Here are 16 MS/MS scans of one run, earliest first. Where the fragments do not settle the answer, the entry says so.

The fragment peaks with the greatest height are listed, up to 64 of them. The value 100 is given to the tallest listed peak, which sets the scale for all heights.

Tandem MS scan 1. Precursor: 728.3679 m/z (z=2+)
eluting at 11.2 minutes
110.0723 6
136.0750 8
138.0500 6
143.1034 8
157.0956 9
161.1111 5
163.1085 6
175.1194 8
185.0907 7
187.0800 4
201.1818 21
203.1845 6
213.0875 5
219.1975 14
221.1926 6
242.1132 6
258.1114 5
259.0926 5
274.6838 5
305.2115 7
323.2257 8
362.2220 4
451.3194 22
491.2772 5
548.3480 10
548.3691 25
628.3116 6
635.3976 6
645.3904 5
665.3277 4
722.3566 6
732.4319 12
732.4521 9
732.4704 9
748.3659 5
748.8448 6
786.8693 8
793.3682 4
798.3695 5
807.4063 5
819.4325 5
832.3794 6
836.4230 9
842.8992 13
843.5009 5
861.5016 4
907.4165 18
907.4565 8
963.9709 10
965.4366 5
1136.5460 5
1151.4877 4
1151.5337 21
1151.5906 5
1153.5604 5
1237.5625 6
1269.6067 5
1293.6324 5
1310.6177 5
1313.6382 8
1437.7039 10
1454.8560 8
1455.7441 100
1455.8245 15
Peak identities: precursor at 1455.7441, y(8) at 836.4230, y(1) at 175.1194, tag ion at 305.2115, b(5) at 748.3659, b(2) at 491.2772
Likeliest peptide: [iTRAQ8plex]-GEEGALSMTTR [90%]
Modifications: an iTRAQ 8-plex tag on the N-terminus | Share of listed intensity explained: 22%

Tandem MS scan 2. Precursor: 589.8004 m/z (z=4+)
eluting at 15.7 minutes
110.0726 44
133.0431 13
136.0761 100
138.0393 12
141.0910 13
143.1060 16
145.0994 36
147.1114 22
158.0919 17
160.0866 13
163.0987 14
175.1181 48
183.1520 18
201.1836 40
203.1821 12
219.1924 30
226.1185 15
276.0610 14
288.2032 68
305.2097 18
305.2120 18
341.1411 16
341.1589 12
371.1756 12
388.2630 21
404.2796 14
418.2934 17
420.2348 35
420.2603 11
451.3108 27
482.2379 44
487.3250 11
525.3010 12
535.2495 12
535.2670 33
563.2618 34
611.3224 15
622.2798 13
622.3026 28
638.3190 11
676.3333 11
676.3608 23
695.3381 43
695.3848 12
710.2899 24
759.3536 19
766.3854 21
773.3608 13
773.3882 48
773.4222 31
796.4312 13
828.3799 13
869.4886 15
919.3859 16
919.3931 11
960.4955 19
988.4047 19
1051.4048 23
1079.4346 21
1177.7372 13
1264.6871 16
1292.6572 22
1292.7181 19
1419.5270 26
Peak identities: imm(Y) at 136.0761, y(1) at 175.1181, y(4) at 482.2379, y(7) at 695.3381, y(8) at 766.3854, tag ion at 305.2120, y(1)-NH3 at 158.0919, b(9)(2+) at 611.3224, b(2) at 525.3010, y(6) at 638.3190
Likeliest peptide: [iTRAQ8plex]-YGSEGGRPLALGQAGGVGYSR [90%]
Modifications: an iTRAQ 8-plex tag on the N-terminus | Share of listed intensity explained: 23%

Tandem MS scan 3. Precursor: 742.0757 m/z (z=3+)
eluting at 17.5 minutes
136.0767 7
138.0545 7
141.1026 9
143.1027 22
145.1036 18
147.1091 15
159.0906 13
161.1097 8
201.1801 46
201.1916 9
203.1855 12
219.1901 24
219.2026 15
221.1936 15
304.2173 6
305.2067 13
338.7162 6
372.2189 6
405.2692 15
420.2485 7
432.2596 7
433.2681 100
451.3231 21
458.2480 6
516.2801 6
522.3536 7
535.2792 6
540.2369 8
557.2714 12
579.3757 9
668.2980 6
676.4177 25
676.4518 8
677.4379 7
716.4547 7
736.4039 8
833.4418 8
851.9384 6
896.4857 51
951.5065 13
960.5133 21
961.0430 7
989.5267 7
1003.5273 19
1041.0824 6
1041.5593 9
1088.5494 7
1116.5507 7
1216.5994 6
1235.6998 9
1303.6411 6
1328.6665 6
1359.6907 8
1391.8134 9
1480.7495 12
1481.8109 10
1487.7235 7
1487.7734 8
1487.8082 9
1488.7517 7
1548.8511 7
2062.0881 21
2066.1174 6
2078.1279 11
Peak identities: b(1) at 433.2681, y(13)(2+) at 896.4857, y(4) at 676.4177, y(1) at 451.3231, a(1) at 405.2692, imm(W) at 159.0906, y(8) at 1235.6998, y(9) at 1391.8134, y(3) at 579.3757, b(5) at 833.4418, precursor-NH3(3+) at 736.4039, b(6) at 989.5267, y(5)(2+) at 420.2485, y(2) at 522.3536, imm(Y) at 136.0767, b(7)-NH3(2+) at 535.2792, b(12)(2+) at 851.9384, y(4)(2+) at 338.7162
Likeliest peptide: [iTRAQ8plex]-QPTSDRPLWYPGAK[iTRAQ8plex] [99%]
Modifications: an iTRAQ 8-plex tag on the N-terminus and an iTRAQ 8-plex tag on K14 | Share of listed intensity explained: 38%

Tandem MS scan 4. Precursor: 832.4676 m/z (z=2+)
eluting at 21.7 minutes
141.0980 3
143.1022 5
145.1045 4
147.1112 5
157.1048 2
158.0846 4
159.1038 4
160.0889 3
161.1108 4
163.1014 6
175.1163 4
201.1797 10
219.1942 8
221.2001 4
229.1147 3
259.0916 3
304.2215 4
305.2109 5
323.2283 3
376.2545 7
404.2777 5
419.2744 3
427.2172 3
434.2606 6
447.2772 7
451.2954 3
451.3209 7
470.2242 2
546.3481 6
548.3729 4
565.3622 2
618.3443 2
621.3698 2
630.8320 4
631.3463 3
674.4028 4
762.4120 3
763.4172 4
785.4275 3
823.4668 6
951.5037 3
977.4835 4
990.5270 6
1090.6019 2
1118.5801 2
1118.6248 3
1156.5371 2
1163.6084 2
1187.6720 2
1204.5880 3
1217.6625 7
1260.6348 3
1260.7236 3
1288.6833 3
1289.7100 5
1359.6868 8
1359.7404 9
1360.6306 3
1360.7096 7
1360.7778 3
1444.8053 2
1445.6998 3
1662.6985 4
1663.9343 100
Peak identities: precursor at 1663.9343, y(11) at 1217.6625, b(1) at 376.2545, y(9) at 990.5270, b(3) at 546.3481, precursor-H2O(2+) at 823.4668, tag ion at 305.2109, y(1) at 175.1163, b(4) at 674.4028, y(12) at 1288.6833, y(10) at 1118.5801, b(8) at 1090.6019
Likeliest peptide: [iTRAQ8plex]-AAVQETVSATLNR [90%]
Modifications: an iTRAQ 8-plex tag on the N-terminus | Share of listed intensity explained: 43%

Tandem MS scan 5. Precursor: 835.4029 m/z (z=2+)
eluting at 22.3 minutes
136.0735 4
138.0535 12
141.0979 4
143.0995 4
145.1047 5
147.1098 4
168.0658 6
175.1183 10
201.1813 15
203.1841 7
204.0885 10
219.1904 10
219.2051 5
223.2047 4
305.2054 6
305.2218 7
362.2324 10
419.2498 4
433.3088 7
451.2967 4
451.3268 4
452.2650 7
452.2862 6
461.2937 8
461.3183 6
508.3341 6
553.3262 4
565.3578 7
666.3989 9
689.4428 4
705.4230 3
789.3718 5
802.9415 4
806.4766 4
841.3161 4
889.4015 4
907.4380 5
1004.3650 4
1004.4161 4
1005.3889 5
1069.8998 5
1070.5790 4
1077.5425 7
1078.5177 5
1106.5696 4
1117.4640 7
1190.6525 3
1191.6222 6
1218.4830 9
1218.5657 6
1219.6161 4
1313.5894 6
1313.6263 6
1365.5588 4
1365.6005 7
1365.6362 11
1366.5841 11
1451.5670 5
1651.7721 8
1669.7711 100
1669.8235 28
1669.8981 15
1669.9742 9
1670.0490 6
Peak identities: y(1) at 175.1183, b(3) at 666.3989, y(8) at 1117.4640, b(1) at 452.2862, y(6) at 841.3161, y(7) at 1004.3650, imm(Y) at 136.0735, b(2) at 553.3262, b(6) at 1106.5696
Likeliest peptide: [iTRAQ8plex]-FTIYNYC[Carbamidomethyl]NDR [90%]
Modifications: an iTRAQ 8-plex tag on the N-terminus and carbamidomethylation on C7 | Share of listed intensity explained: 10%

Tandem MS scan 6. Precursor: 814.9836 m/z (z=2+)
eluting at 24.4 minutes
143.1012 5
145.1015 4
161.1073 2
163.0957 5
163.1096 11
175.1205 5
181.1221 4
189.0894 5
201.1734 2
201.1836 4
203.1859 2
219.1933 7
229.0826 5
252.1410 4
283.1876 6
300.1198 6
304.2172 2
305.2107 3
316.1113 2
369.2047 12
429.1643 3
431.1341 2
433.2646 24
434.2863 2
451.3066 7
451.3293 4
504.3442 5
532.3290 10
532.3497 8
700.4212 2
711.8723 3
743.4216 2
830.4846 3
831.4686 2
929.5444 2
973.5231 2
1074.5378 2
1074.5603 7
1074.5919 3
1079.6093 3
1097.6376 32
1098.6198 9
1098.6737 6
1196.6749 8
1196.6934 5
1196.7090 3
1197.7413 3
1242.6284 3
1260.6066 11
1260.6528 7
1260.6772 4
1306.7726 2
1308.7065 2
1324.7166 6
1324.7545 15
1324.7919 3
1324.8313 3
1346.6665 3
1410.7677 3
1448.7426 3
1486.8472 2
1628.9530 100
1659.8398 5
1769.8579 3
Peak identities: y(11) at 1097.6376, b(1) at 433.2646, b(2) at 532.3497, y(12) at 1196.6934, y(1) at 175.1205, a(2) at 504.3442, y(8) at 830.4846, y(11)-H2O at 1079.6093, y(9) at 929.5444, b(4) at 700.4212
Likeliest peptide: [iTRAQ8plex]-QVPAVGVSLGIER [90%]
Modifications: an iTRAQ 8-plex tag on the N-terminus | Share of listed intensity explained: 20%

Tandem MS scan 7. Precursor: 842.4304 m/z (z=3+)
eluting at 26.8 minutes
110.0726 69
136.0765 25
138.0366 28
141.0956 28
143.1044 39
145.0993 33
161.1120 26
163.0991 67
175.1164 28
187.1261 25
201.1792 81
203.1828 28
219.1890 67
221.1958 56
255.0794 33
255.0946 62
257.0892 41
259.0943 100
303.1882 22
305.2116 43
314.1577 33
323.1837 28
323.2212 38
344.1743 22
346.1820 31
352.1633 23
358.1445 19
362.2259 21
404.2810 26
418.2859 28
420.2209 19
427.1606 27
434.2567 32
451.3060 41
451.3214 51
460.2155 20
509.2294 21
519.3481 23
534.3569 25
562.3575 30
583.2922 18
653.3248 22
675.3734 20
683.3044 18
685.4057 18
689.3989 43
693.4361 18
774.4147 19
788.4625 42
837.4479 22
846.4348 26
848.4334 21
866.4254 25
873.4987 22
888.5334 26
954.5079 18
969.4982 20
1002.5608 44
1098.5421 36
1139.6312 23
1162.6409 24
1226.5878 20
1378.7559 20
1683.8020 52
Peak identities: imm(H) at 110.0726, b(5)-H2O at 788.4625, y(9) at 1098.5421, b(3) at 562.3575, y(1) at 175.1164, imm(Y) at 136.0765, a(3) at 534.3569, b(8) at 1162.6409, y(11) at 1226.5878, y(8) at 969.4982, b(4)-H2O at 675.3734
Likeliest peptide: [iTRAQ8plex]-TGVMLINEHGAEAYPFTSQR [70%]; none of these [30%]

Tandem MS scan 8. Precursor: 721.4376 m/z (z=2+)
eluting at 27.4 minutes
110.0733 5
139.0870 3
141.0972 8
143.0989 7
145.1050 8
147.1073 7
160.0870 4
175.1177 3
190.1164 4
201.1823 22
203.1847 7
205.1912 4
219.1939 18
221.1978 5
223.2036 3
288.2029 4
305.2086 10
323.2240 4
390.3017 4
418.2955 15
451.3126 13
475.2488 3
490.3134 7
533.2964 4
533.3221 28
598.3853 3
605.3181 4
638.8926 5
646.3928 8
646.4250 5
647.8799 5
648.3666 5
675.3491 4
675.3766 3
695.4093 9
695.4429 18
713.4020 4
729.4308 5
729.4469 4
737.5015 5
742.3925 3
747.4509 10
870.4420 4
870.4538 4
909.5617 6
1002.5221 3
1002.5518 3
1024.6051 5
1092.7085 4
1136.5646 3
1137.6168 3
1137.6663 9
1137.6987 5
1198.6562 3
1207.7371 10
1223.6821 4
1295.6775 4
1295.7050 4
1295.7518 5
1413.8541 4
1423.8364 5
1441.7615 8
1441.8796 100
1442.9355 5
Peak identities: precursor at 1441.8796, b(2) at 533.3221, y(3) at 695.4429, b(1) at 418.2955, y(1) at 451.3126, b(4) at 747.4509, y(5) at 909.5617, y(6) at 1024.6051, b(4)-H2O at 729.4469, a(1) at 390.3017, y(2) at 598.3853
Likeliest peptide: [iTRAQ8plex]-IDLTPFK[iTRAQ8plex] [99%]
Modifications: an iTRAQ 8-plex tag on the N-terminus and an iTRAQ 8-plex tag on K7 | Share of listed intensity explained: 41%

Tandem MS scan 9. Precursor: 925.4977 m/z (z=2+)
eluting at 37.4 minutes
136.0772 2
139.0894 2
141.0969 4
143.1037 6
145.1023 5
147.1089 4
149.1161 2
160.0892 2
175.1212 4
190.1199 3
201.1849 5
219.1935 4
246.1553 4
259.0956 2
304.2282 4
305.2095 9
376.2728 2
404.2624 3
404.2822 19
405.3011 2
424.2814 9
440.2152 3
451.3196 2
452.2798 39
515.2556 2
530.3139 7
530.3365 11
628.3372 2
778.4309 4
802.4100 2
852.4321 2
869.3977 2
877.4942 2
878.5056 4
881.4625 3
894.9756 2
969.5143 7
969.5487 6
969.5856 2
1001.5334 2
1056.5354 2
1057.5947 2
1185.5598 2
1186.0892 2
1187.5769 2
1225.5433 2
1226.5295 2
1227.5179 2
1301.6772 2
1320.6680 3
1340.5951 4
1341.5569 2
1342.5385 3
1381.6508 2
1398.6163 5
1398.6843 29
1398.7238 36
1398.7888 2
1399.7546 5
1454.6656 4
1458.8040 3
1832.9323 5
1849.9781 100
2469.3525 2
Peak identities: y(13) at 1398.7238, y(4) at 530.3365, y(9) at 969.5487, y(1) at 175.1212, b(5) at 881.4625, b(10) at 1320.6680, y(5)-NH3 at 628.3372, y(12) at 1301.6772
Likeliest peptide: [iTRAQ8plex]-FPNMSPGAVDLLER [90%]
Modifications: an iTRAQ 8-plex tag on the N-terminus | Share of listed intensity explained: 16%

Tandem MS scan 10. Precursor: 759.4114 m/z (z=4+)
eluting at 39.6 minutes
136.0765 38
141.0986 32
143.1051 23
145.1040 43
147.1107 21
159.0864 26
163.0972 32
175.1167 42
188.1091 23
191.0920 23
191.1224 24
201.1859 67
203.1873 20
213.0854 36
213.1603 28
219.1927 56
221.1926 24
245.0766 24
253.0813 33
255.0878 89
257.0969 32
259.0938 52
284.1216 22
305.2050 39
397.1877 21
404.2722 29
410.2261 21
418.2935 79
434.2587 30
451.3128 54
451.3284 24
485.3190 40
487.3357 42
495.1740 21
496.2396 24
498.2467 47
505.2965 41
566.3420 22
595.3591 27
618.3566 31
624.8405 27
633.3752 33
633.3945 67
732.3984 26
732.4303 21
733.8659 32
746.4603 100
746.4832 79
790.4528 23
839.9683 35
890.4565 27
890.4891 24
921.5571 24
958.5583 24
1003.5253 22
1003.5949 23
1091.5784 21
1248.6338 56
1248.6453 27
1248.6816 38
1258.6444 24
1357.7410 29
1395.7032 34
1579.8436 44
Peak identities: b(4) at 746.4603, b(1) at 418.2935, b(3) at 633.3945, y(11) at 1579.8436, y(1) at 175.1167, y(8) at 1248.6816, y(12)(2+) at 839.9683, y(8)(2+) at 624.8405, b(6) at 958.5583, y(5) at 921.5571, y(15)(2+) at 1003.5253, internal PDA at 284.1216
Likeliest peptide: [iTRAQ8plex]-LSQLPDANNVVIAFPDDGAWK[iTRAQ8plex]R [90%]
Modifications: an iTRAQ 8-plex tag on the N-terminus and an iTRAQ 8-plex tag on K21 | Share of listed intensity explained: 23%

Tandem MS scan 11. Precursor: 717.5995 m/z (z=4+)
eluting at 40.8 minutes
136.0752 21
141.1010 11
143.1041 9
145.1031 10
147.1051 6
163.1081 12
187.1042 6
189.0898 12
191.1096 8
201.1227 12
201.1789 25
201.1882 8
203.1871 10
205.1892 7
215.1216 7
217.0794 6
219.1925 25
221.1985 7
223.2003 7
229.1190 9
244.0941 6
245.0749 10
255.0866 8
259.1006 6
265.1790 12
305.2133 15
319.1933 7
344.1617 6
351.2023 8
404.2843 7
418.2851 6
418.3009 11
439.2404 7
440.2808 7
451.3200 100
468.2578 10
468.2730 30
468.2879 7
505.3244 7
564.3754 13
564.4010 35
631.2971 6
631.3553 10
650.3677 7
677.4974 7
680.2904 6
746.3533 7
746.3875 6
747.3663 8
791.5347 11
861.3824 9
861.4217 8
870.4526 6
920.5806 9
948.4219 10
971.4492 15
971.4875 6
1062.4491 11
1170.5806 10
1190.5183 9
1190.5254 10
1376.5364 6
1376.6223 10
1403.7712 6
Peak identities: y(1) at 451.3200, y(2) at 564.4010, b(1) at 468.2730, imm(Y) at 136.0752, tag ion at 305.2133, y(4) at 791.5347, b(6) at 1062.4491, b(5) at 948.4219, b(7) at 1190.5254, b(4) at 861.3824, y(5) at 920.5806, b(3) at 746.3533, y(3) at 677.4974, a(1) at 440.2808
Likeliest peptide: [iTRAQ8plex]-YYDDSNQADIDEDVENLIK[iTRAQ8plex] [99%]
Modifications: an iTRAQ 8-plex tag on the N-terminus and an iTRAQ 8-plex tag on K19 | Share of listed intensity explained: 39%

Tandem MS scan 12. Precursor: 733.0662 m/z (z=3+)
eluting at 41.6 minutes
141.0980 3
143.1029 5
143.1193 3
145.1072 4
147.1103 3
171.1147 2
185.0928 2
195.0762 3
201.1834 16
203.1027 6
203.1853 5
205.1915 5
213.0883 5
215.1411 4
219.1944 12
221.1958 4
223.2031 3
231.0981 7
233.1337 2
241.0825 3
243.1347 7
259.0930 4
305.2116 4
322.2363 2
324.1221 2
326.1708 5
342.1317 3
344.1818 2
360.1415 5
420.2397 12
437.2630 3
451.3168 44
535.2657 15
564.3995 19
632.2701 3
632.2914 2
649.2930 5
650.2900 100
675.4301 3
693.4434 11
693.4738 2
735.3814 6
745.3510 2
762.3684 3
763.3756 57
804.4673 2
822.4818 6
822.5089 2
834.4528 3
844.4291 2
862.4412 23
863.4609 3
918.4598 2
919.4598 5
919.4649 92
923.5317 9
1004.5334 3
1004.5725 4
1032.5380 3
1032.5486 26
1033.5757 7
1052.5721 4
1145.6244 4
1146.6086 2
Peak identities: b(3) at 650.2900, b(6) at 919.4649, b(4) at 763.3756, y(1) at 451.3168, b(7) at 1032.5486, b(5) at 862.4412, y(2) at 564.3995, b(2) at 535.2657, b(1) at 420.2397, y(3) at 693.4434, y(5) at 923.5317, internal ET at 231.0981, internal LE at 243.1347, y(4) at 822.4818, a(4) at 735.3814, internal ET-CO at 203.1027, internal ET-H2O at 213.0883, internal LET-H2O at 326.1708, internal ETE at 360.1415, y(6) at 1052.5721, b(8) at 1145.6244, internal EE at 259.0930, tag ion at 305.2116, y(3)-H2O at 675.4301, internal EE-H2O at 241.0825, a(5) at 834.4528, y(4)-H2O at 804.4673, b(5)-H2O at 844.4291, internal LET at 344.1818
Likeliest peptide: [iTRAQ8plex]-DDDIVGILETEEIK[iTRAQ8plex] [99%]
Modifications: an iTRAQ 8-plex tag on the N-terminus and an iTRAQ 8-plex tag on K14 | Share of listed intensity explained: 79%

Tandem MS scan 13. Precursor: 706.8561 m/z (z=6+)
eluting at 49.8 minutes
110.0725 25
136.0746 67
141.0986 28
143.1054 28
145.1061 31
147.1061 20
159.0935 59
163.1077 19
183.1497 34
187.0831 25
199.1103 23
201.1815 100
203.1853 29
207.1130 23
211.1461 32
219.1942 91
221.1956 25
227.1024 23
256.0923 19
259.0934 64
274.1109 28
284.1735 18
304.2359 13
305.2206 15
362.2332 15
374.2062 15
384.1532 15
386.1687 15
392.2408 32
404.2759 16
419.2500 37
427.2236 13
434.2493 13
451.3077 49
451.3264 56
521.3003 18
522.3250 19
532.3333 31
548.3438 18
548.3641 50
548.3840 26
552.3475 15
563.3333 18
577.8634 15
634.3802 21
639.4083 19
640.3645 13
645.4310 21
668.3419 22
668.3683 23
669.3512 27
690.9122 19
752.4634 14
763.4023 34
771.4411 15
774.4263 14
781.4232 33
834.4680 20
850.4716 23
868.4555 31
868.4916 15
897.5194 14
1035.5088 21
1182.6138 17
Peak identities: imm(Y) at 136.0746, imm(W) at 159.0935, y(1) at 451.3264, y(2) at 548.3641, b(4) at 781.4232, b(1) at 392.2408, b(5) at 868.4555, b(3) at 668.3683, b(5)-H2O at 850.4716, y(7)(2+) at 690.9122, b(2)-H2O at 521.3003, b(7) at 1182.6138, y(5)(2+) at 577.8634, a(3) at 640.3645
Likeliest peptide: [iTRAQ8plex]-SFELSWQFYGDNVGDTVLFGDSSPESSK[iTRAQ8plex]PK[iTRAQ8plex] [90%]
Modifications: an iTRAQ 8-plex tag on the N-terminus, an iTRAQ 8-plex tag on K28 and an iTRAQ 8-plex tag on K30 | Share of listed intensity explained: 26%

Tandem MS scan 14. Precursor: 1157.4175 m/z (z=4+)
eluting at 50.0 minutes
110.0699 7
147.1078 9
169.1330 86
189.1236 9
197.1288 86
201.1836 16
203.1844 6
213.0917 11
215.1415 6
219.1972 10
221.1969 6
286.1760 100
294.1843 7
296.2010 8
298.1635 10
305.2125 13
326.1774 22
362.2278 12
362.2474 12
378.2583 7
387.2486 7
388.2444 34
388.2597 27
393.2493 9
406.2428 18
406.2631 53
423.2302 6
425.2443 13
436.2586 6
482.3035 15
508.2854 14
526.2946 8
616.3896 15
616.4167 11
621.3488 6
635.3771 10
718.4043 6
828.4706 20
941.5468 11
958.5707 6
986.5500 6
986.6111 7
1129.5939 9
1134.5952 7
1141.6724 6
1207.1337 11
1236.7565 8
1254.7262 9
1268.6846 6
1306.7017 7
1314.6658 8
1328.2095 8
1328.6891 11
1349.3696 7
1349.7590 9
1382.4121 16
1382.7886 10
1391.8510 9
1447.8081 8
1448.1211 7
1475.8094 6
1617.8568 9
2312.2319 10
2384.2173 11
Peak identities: y(3) at 286.1760, b(1) at 406.2631, b(5) at 828.4706, b(32)(3+) at 1382.4121, b(3) at 616.3896, y(5) at 482.3035, tag ion at 305.2125, b(6) at 941.5468, internal PLPDIV at 635.3771, internal VPVP at 393.2493, y(2) at 189.1236, b(9)-H2O at 1236.7565, b(34)(3+) at 1447.8081, imm(H) at 110.0699, a(1) at 378.2583, b(29)(3+) at 1268.6846, b(8) at 1141.6724
Likeliest peptide: [iTRAQ8plex]-TPLPDIVTIHPPK[iTRAQ8plex]EEEDYIRPPAAVLSSEIEVPVPVA [90%]
Modifications: an iTRAQ 8-plex tag on the N-terminus and an iTRAQ 8-plex tag on K13 | Share of listed intensity explained: 33%

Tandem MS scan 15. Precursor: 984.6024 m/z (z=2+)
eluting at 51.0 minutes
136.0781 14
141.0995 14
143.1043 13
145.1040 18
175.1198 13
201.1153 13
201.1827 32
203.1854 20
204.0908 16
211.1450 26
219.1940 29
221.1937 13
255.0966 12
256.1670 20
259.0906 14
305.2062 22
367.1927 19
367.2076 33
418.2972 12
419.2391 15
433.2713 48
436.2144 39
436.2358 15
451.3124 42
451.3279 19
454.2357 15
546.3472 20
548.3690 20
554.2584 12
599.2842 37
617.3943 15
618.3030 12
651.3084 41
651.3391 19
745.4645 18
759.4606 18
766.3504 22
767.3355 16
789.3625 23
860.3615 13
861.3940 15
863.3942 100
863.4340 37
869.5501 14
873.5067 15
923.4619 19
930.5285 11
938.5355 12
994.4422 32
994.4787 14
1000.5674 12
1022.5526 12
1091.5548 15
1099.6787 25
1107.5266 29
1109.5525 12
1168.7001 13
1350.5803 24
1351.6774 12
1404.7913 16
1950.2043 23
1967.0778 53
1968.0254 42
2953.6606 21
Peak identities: b(1) at 433.2713, y(1) at 451.3124, b(7) at 1099.6787, b(2) at 546.3472, y(11)-H2O(2+) at 759.4606, b(4) at 745.4645, b(10) at 1404.7913, b(5) at 873.5067, b(3) at 617.3943, y(5) at 869.5501, b(8)-H2O at 1168.7001
Likeliest peptide: [iTRAQ8plex]-QLAQQILSFAIK[iTRAQ8plex] [99%]
Modifications: an iTRAQ 8-plex tag on the N-terminus and an iTRAQ 8-plex tag on K12 | Share of listed intensity explained: 17%

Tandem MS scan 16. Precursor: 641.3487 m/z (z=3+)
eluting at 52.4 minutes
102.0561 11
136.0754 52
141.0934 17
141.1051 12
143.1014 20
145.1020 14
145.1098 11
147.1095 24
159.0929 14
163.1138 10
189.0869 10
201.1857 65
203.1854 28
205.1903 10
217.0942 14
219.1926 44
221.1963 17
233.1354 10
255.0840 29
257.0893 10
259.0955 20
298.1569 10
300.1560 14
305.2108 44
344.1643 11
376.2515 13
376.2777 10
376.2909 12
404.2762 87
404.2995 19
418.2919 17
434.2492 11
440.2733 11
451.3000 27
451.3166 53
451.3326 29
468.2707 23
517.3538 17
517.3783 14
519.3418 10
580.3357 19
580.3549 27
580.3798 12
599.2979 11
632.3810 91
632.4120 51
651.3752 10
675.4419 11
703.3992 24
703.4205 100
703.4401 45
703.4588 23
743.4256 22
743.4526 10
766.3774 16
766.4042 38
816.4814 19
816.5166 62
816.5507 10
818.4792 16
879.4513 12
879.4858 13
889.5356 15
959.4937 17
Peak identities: b(4) at 703.4205, b(3) at 632.3810, b(1) at 404.2762, b(5) at 816.5166, y(1) at 451.3166, imm(Y) at 136.0754, tag ion at 305.2108, y(2) at 580.3549, y(3) at 743.4256, y(5) at 959.4937, b(2) at 517.3538, a(1) at 376.2909
Likeliest peptide: [iTRAQ8plex]-VLDALFSEYEK[iTRAQ8plex] [99%]
Modifications: an iTRAQ 8-plex tag on the N-terminus and an iTRAQ 8-plex tag on K11 | Share of listed intensity explained: 38%

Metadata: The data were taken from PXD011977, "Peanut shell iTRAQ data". The biological source of the sample is Arachis hypogaea. Experimental condition: run type: fraction series; material: shell; extract: high-pH reversed-phase peptide fraction; itraq channels: mixed treatment conditions. enzyme=trypsin. Instrument used: TripleTOF 5600.